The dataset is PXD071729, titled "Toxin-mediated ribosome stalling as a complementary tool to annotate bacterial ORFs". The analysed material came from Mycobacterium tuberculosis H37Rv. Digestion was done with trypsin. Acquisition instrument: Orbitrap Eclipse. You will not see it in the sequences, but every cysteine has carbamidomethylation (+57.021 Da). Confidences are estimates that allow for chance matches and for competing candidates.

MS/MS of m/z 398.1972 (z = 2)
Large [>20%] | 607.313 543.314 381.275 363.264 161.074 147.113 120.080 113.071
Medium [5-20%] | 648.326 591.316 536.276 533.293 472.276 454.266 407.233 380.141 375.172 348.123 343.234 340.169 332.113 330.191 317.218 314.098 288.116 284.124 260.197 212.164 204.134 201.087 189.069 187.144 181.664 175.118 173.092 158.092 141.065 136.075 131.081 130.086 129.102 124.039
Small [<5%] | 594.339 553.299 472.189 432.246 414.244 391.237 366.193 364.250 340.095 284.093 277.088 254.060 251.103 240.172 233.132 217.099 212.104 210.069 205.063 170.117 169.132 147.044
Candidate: FDTDIGK
Chance of being right: 99%
Other possibilities: n/a
Mods: none; Calculated mass: 794.3810 Da; Mass error: -1.5 ppm; Intensity explained: 19%; Cleavages seen: 6 of 6; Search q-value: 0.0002; Measured neutral mass: 794.380 Da
Assigned peaks: 120.080 is imm F; 147.113 is y1; 129.102 is y1-H2O; 130.086 is y1-NH3; 204.134 is y2; 317.218 is y3; 533.293 is y5; 648.326 is y6; 432.246 is y4